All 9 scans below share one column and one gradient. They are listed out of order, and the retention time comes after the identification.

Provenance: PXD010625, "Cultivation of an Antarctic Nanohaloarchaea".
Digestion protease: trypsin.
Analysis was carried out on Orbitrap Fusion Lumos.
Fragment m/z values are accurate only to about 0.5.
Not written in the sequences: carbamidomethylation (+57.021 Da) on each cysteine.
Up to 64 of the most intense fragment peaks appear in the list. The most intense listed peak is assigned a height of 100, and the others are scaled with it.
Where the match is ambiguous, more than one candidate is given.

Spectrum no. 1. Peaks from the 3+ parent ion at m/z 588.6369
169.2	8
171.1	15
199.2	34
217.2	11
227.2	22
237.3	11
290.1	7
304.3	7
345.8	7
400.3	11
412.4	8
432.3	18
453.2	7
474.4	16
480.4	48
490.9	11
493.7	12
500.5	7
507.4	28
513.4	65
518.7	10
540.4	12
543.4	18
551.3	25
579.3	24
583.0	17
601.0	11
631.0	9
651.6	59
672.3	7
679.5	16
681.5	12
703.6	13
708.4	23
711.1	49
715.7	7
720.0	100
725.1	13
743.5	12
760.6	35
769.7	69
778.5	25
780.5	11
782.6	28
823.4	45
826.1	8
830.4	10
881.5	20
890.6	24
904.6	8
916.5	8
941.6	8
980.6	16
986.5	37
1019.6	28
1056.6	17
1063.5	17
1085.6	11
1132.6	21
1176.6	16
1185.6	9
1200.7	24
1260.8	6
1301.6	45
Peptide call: LIVHTDVYDEFKER (99%)
Fragment assignments: [(720.0, "y11++"), (769.7, "y12++"), (513.4, "y12+++"), (651.6, "y10++"), (480.4, "y11+++"), (1301.6, "y10"), (823.4, "y6"), (986.5, "y7"), (199.2, "a2"), (778.5, "b7"), (551.3, "y13+++"), (1200.7, "y9"), (579.3, "y4"), (708.4, "y5"), (227.2, "b2"), (432.3, "y3"), (543.4, "y8++"), (1056.6, "b9"), (583.0, "parent-H2O+++"), (679.5, "b6"), (493.7, "y7++"), (601.0, "y9++"), (1085.6, "y8"), (1185.6, "b10"), (826.1, "y13++"), (412.4, "y6++"), (941.6, "b8"), (345.8, "y5-H2O++"), (290.1, "y4++"), (304.3, "y2")]
Elution time: 30.0 minutes

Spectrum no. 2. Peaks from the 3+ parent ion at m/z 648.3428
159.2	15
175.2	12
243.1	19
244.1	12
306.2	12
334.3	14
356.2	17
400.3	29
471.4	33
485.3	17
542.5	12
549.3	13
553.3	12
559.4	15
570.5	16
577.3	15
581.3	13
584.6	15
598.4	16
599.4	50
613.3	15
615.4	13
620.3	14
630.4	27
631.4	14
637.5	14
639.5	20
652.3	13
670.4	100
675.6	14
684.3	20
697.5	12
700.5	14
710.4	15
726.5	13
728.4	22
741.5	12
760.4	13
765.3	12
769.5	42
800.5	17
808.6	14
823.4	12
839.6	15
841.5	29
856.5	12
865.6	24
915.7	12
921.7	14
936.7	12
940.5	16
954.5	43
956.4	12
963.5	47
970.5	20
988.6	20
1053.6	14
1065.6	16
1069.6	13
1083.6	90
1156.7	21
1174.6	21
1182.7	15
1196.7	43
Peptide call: LGSTFAPLSNWVAQAGPAR (99%)
Fragment assignments: [(670.4, "y7"), (599.4, "y6"), (769.5, "y8"), (471.4, "y5"), (400.3, "y4"), (1174.6, "b11"), (1156.7, "y11"), (970.5, "b10-H2O"), (988.6, "b10"), (577.3, "b6"), (159.2, "immonium W"), (637.5, "b12++"), (1069.6, "y10"), (549.3, "a6"), (175.2, "y1"), (915.7, "y18++"), (856.5, "b9-H2O")]
Elution time: 38.6 minutes

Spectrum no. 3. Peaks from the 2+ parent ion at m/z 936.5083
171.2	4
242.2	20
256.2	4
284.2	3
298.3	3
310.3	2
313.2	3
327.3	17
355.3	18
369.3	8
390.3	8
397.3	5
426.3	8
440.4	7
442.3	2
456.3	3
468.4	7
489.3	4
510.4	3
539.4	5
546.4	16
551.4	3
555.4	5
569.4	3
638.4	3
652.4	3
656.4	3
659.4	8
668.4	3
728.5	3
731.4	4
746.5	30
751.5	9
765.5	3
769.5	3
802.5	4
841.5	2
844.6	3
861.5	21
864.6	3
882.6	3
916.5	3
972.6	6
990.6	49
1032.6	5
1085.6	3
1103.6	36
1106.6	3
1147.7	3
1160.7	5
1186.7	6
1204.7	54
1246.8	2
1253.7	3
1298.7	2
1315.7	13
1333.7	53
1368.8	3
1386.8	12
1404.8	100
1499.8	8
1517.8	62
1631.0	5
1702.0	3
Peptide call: VAAIIAETIEDSLGVNTR (99%)
Fragment assignments: [(1404.8, "y13"), (1517.8, "y14"), (1204.7, "y11"), (1333.7, "y12"), (990.6, "y9"), (1103.6, "y10"), (746.5, "y7"), (861.5, "y8"), (242.2, "b3"), (355.3, "b4"), (327.3, "a4"), (546.4, "y5"), (1315.7, "y12-H2O"), (1386.8, "y13-H2O"), (751.5, "b8-H2O"), (1499.8, "y14-H2O"), (659.4, "y6"), (390.3, "y3"), (468.4, "b5"), (440.4, "a5"), (972.6, "y9-H2O"), (1186.7, "y11-H2O"), (539.4, "b6"), (1631.0, "y15"), (489.3, "y4"), (171.2, "b2"), (864.6, "b9-H2O"), (668.4, "b7"), (882.6, "b9"), (769.5, "b8"), (1702.0, "y16"), (1085.6, "y10-H2O"), (844.6, "y8-NH3"), (728.5, "y7-H2O"), (1298.7, "a13")]
Elution time: 41.2 minutes

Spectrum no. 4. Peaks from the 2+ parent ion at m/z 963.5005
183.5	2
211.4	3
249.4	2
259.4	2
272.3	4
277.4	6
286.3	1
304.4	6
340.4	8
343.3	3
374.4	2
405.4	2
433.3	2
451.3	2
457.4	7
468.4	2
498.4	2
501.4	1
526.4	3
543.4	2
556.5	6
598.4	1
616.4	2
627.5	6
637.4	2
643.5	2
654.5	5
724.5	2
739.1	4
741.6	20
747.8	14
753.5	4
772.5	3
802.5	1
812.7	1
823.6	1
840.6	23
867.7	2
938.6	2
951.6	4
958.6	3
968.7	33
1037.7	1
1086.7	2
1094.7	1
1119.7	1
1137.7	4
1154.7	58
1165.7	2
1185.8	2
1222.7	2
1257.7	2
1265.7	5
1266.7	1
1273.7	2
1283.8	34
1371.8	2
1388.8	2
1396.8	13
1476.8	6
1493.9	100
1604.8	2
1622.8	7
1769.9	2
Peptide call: GVFEPLEWQVNAVNAPR (99%)
Fragment assignments: [(1493.9, "y13"), (1154.7, "y10"), (1283.8, "y11"), (968.7, "y9"), (840.6, "y8"), (741.6, "y7"), (747.8, "y13++"), (1396.8, "y12"), (1622.8, "y14"), (457.4, "y4"), (627.5, "y6"), (304.4, "b3"), (1476.8, "y13-NH3"), (556.5, "y5"), (1265.7, "y11-H2O"), (951.6, "y9-NH3"), (272.3, "y2"), (1137.7, "y10-NH3"), (772.5, "b7"), (343.3, "y3"), (958.6, "b8"), (643.5, "b6"), (1604.8, "y14-H2O"), (433.3, "b4"), (405.4, "a4"), (1769.9, "y15"), (724.5, "y7-NH3"), (1086.7, "b9"), (1185.8, "b10"), (286.3, "b3-H2O")]
Elution time: 38.1 minutes

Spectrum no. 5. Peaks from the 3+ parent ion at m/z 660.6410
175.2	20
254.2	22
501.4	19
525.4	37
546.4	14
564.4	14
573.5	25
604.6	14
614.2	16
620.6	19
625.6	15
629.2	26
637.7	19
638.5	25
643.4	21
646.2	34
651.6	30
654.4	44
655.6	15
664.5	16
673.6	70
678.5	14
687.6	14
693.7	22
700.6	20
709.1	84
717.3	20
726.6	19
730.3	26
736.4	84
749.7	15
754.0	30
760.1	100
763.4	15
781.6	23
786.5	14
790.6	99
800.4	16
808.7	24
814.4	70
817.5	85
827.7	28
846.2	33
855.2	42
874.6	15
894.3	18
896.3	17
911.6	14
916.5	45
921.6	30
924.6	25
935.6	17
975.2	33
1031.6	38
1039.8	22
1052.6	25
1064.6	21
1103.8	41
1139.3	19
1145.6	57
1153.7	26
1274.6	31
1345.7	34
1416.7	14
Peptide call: ASLEYAAENDVYEHVNR (99%)
Fragment assignments: [(790.6, "y13++"), (817.5, "y6"), (709.1, "y12++"), (673.6, "y11++"), (1145.6, "y9"), (916.5, "y7"), (654.4, "y5"), (855.2, "y14++"), (1031.6, "y8"), (525.4, "y4"), (1345.7, "y11"), (846.2, "b15++ or y14-H2O++"), (1274.6, "y10"), (573.5, "y9++ or b11-H2O++"), (781.6, "y13-H2O++"), (254.2, "b3-H2O"), (1064.6, "b10"), (175.2, "y1"), (800.4, "y6-NH3"), (655.6, "y5 13C"), (564.4, "b5"), (911.6, "y15++"), (1416.7, "y12")]
Elution time: 30.3 minutes

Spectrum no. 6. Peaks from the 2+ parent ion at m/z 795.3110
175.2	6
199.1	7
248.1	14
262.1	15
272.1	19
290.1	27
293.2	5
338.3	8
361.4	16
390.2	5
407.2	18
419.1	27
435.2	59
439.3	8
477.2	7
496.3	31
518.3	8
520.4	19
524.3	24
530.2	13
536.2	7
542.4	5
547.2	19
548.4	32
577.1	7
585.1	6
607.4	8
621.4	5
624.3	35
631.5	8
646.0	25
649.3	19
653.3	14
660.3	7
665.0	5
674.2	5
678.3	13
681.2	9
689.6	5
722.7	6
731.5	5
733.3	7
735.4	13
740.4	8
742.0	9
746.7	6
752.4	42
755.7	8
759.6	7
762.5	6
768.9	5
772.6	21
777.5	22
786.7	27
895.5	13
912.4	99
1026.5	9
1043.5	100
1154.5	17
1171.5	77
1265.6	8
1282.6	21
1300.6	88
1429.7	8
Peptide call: CEEQMCQQGTYR (99%)
Fragment assignments: [(1043.5, "y8"), (912.4, "y7"), (1300.6, "y10"), (1171.5, "y9"), (752.4, "y6"), (624.3, "y5"), (496.3, "y4"), (419.1, "b3"), (290.1, "b2"), (1282.6, "y10-H2O"), (547.2, "b4"), (272.1, "b2-H2O"), (1154.5, "y9-NH3"), (262.1, "a2"), (735.4, "y6-NH3"), (895.5, "y7-NH3"), (530.2, "b4-NH3"), (678.3, "b5"), (1026.5, "y8-NH3"), (338.3, "y2"), (439.3, "y3"), (607.4, "y5-NH3"), (1429.7, "y11"), (660.3, "b5-H2O"), (175.2, "y1")]
Elution time: 22.5 minutes

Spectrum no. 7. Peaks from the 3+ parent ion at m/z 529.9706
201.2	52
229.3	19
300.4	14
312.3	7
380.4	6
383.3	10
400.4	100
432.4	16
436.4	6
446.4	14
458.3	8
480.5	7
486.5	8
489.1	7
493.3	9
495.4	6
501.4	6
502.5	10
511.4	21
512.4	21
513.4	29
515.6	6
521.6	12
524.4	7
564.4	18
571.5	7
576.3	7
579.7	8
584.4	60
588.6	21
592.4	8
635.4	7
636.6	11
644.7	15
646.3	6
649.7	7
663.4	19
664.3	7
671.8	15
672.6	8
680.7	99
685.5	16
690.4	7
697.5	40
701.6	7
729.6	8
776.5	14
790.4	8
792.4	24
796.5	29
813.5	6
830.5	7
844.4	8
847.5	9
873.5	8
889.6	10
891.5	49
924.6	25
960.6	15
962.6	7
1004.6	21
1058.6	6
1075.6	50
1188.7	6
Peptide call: DLAINHQVLALPAGR (99%)
Fragment assignments: [(400.4, "y4"), (680.7, "y13++"), (584.4, "y6"), (201.2, "a2"), (1075.6, "b10"), (891.5, "b8"), (697.5, "y7"), (513.4, "y5"), (796.5, "y8"), (924.6, "y9"), (792.4, "b7"), (588.6, "y11++"), (1004.6, "b9"), (229.3, "b2"), (446.4, "b8++"), (300.4, "b3"), (383.3, "y4-NH3"), (873.5, "b8-H2O"), (495.4, "y5-H2O"), (1058.6, "b10-NH3"), (1188.7, "b11"), (646.3, "b6-H2O")]
Elution time: 33.1 minutes

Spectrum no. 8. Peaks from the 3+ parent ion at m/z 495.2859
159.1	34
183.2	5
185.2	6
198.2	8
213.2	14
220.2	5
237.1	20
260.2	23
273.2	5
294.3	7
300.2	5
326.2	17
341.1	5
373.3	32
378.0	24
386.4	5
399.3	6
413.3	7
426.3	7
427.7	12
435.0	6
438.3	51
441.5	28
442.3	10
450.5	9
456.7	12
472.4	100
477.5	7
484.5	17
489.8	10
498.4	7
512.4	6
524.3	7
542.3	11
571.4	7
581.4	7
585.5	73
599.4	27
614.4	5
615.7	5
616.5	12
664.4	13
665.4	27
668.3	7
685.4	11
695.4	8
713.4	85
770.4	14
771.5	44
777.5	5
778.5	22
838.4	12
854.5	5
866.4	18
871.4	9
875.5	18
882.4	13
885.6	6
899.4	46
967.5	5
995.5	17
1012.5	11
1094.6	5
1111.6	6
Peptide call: VHGFTGNWLVLIK (99%)
Fragment assignments: [(472.4, "y4"), (713.4, "b7"), (585.5, "y5"), (899.4, "b8"), (771.5, "y6"), (159.1, "immonium W"), (373.3, "y3"), (441.5, "b8-H2O++ or b4"), (599.4, "b6"), (260.2, "y2"), (237.1, "b2"), (882.4, "b8-NH3"), (542.3, "b5"), (1012.5, "b9"), (450.5, "b8++"), (695.4, "b7-H2O"), (294.3, "b3"), (524.3, "b5-H2O"), (581.4, "b6-H2O"), (413.3, "a4"), (885.6, "y7"), (1111.6, "b10"), (1094.6, "b10-NH3"), (386.4, "y6++"), (300.2, "b6++")]
Elution time: 37.8 minutes

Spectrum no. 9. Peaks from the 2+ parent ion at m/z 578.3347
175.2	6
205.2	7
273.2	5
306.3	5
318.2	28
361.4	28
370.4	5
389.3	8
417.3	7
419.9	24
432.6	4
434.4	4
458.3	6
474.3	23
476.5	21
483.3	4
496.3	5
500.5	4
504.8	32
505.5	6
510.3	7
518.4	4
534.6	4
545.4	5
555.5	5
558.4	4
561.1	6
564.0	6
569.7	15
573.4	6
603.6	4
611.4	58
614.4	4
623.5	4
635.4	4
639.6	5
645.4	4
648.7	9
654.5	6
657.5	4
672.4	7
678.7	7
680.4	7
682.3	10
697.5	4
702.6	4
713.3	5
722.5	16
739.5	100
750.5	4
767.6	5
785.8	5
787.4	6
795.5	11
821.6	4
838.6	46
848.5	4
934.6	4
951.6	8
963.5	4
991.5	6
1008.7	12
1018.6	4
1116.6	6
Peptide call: FGLVQHLSVR (99%)
Fragment assignments: [(739.5, "y6"), (611.4, "y5"), (838.6, "y7"), (504.8, "y9++"), (361.4, "y3 or y6-H2O++"), (318.2, "b3"), (419.9, "y7++"), (474.3, "y4"), (476.5, "y8++"), (722.5, "y6-NH3"), (569.7, "parent-H2O++"), (1008.7, "y9"), (795.5, "b7"), (682.3, "b6"), (951.6, "y8"), (389.3, "a4"), (417.3, "b4"), (205.2, "b2"), (175.2, "y1"), (306.3, "y5++"), (545.4, "b5"), (821.6, "y7-NH3"), (934.6, "y8-NH3"), (963.5, "b9-H2O")]
Elution time: 30.2 minutes